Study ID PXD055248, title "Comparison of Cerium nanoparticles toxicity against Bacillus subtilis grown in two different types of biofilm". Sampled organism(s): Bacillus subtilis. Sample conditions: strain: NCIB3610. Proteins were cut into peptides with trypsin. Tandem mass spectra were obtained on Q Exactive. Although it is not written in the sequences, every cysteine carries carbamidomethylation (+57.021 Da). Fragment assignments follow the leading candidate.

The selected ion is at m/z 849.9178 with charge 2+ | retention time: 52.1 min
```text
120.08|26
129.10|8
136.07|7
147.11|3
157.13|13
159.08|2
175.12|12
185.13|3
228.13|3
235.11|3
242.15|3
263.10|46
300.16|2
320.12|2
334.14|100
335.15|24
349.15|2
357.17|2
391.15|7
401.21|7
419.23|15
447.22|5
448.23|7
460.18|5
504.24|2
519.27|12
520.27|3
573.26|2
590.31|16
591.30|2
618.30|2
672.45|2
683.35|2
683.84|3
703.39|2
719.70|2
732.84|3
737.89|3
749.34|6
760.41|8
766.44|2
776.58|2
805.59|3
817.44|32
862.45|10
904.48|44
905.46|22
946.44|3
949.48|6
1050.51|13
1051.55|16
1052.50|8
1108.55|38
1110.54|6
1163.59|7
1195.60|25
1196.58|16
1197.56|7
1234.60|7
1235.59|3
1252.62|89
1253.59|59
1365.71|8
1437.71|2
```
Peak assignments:
175.12: y1
335.15: y2
448.23: y3
519.27: y4
590.31: y5
703.39: y6
760.41: y7
817.44: y8
904.48: y9
1051.55: y10
1108.55: y11
1195.60: y12
1252.62: y13
1365.71: y14
683.35: y14^2
263.10: b2
334.14: b3
447.22: b4
504.24: b5
1234.60: y13-H2O
1235.59: y13-NH3
618.30: y13-NH3^2
573.26: b6-H2O
235.11: a2
419.23: a4
157.13: int AI-CO
185.13: int AI
228.13: int GGL
242.15: int AIG
300.16: int N[+0.9840]AI
349.15: int GSGF
357.17: int N[+0.9840]AIG
120.08: imm F
Sequence: FN[+0.9840]AIGSGFSGGLAALCR [0.98]
Elemental formula: C74H115N21O23S; Calculated monoisotopic mass: 1697.8195 Da; Error: +0.9 ppm; Bonds covered: 15 of 16; Source protein: Uncharacterized protein YceE (yceE, O34384); Protein positions: 170-186; Species: Bacillus subtilis; Order not shown by the fragments: F1-N2